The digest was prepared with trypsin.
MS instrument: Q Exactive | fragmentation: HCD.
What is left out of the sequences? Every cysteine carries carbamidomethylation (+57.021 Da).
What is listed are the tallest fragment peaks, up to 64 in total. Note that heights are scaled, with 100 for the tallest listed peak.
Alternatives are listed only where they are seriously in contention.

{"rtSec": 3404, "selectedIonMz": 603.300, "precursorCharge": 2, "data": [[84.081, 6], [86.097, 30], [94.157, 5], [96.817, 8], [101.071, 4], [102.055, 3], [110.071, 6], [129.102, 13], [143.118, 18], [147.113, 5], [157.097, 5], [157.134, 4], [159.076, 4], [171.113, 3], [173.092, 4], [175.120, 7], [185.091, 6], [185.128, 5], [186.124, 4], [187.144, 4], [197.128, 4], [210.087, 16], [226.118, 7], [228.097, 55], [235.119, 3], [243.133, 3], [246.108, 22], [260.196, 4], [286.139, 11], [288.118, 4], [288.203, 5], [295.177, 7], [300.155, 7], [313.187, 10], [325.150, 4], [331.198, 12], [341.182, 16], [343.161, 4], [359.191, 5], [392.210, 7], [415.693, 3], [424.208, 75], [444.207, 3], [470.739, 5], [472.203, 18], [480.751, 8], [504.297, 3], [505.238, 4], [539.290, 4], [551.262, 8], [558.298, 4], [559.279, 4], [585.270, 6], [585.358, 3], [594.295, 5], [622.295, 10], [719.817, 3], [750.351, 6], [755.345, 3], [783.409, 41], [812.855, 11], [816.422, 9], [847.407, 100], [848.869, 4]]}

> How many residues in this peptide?
Its length is 12 residues.

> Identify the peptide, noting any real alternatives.
GSTLPQAM(ox)ATGR
Match probability: 99%

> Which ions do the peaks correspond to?
86.097 immonium L/I, 101.071 immonium Q, 159.076 int TG, 173.092 int AT, 175.120 y(1), 226.118 int PQ, 228.097 b(3)-H2O, 246.108 b(3), 331.198 a(4), 341.182 b(4)-H2O, 359.191 b(4), 392.210 y(8)-CH4SO++, 415.693 y(8)-NH3++, 424.208 y(8)++, 480.751 y(9)++, 551.262 y(5), 558.298 y(6)-CH4SO, 594.295 prec-H2O++, 622.295 y(6), 750.351 y(7), 783.409 y(8)-CH4SO, 847.407 y(8)

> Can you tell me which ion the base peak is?
m/z 847.407 is y(8): the last 8 residues (PQAMATGR), charge 1+.